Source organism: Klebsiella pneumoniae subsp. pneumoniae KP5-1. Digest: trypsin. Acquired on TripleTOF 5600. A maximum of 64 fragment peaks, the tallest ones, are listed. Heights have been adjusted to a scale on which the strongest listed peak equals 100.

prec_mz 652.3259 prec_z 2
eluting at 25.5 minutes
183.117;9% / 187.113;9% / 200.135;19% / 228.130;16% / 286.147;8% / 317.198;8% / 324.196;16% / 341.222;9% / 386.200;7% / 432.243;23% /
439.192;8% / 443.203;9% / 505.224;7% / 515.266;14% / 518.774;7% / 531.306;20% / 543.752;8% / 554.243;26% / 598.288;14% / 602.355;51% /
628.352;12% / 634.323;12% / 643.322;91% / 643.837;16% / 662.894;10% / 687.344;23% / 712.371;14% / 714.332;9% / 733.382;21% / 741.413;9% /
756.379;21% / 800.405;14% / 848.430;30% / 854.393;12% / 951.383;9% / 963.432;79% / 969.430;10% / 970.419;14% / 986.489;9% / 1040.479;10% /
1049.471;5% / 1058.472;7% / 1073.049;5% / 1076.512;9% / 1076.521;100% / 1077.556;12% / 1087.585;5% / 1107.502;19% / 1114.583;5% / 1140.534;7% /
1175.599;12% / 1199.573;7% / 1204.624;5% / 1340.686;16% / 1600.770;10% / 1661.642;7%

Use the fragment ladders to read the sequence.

The neutral mass is 1302.637 Da for the 2+ precursor at m/z 652.3259.

Here is the y series, read from the C-terminus and starting from water plus a proton (19.018):
y 432.243: +413.225 = unidentified residues
y 531.306: +99.063 = V
y 602.355: +71.049 = A
y 733.382: +131.027 = M
y 963.432: +230.050 = maybe D + D
y 1076.521: +113.089 = L/I
y 1175.599: +99.078 = V
Delta (MH+ - last y): 128.05 = Q

Start at 1.007 (a proton) and follow the b series from the N-terminus:
b2 228.130: +227.123 = maybe A + R, or L/I + N, or Q + V; order not shown
b3 341.222: +113.092 = L/I
b 1058.472: +717.250 = unidentified residues
Step from the final b ion to the whole peptide (MH+ - H2O): 227.16 = maybe K + V; order not shown

Given the precursor mass, the b ion at 1058.472 and the y ion at 432.243 break bonds that are 186.06 apart: maybe W, or A + D, or E + G; order not shown

The steps fix QVL[230.050 Da]MAV[186.06 Da][227.16 Da], where a mass stands for residues that they leave open. L = Leu or Ile.

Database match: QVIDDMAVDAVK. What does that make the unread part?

230.050 = DD (calculated 230.054)
186.06 = DA (calculated 186.064)
227.16 = VK (calculated 227.163)
Calculated mass 1302.649 Da; observed 1302.637 Da.

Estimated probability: 0.99
Peak annotations: a2 at 200.135; b2 at 228.130; b3-NH3 at 324.196; b3 at 341.222; y4 at 432.243; internal VIDD at 443.203; y5 at 531.306; b5-NH3 at 554.243; y6 at 602.355; precursor-H2O++ at 643.322; precursor-NH3++ at 643.837; y7 at 733.382; y8 at 848.430; b8-H2O at 854.393; y9 at 963.432; b9-H2O at 969.430; b9-NH3 at 970.419; b10-H2O at 1040.479; b10 at 1058.472; y10 at 1076.521; b11-NH3 at 1140.534; y11 at 1175.599